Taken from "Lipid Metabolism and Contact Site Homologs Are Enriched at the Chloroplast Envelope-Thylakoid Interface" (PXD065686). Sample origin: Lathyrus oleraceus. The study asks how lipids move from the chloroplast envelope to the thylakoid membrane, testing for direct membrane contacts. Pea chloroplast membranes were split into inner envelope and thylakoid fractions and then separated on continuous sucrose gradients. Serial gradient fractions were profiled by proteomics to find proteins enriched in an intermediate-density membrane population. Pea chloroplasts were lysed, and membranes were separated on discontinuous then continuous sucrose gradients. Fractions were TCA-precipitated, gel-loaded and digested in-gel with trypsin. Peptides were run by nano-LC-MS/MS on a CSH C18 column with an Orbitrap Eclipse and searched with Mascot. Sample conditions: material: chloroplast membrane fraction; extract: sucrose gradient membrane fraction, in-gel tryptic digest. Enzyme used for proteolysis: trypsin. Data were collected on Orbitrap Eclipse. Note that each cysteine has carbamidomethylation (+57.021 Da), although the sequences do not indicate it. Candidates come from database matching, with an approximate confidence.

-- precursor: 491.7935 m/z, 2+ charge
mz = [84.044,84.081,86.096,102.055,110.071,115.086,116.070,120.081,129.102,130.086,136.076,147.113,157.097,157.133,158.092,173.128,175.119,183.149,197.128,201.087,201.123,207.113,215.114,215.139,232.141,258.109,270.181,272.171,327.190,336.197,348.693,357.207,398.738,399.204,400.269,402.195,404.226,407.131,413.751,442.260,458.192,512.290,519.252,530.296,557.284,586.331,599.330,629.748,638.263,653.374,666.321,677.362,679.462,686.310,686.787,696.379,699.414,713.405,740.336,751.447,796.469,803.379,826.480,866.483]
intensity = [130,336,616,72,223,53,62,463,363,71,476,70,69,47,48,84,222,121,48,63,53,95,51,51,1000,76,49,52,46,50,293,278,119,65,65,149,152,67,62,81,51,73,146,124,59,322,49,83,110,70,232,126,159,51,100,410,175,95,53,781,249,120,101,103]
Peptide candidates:
* VGLPLRDGR (confidence 98%)
Modified residues: none | Chemical formula: C42H75N15O12 | Calculated mass: 981.5720 Da | Mass error: +0.5 ppm | Explained intensity: 45% | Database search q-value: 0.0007 | Observed mass: 981.572 Da
Peak identities: 86.096 = imm(L/I), 129.102 = a2, 157.097 = b2, 158.092 = y1-NH3, 175.119 = y1, 215.114 = y2-NH3, 232.141 = y2, 270.181 = b3, 348.693 = y6-NH3++, 357.207 = y6++, 413.751 = y7++, 442.260 = y8++, 599.330 = y5-NH3, 696.379 = y6-NH3, 713.405 = y6, 751.447 = b7, 826.480 = y7, 866.483 = y8-NH3
Another precursor seems to contribute: KNSTVFPLGEKPR, 3+, precursor 491.61. Ions: 272.171 = y2, 400.269 = y3, 530.296 = b5, 586.331 = y5, 677.362 = b6, 699.414 = y6, 796.469 = y7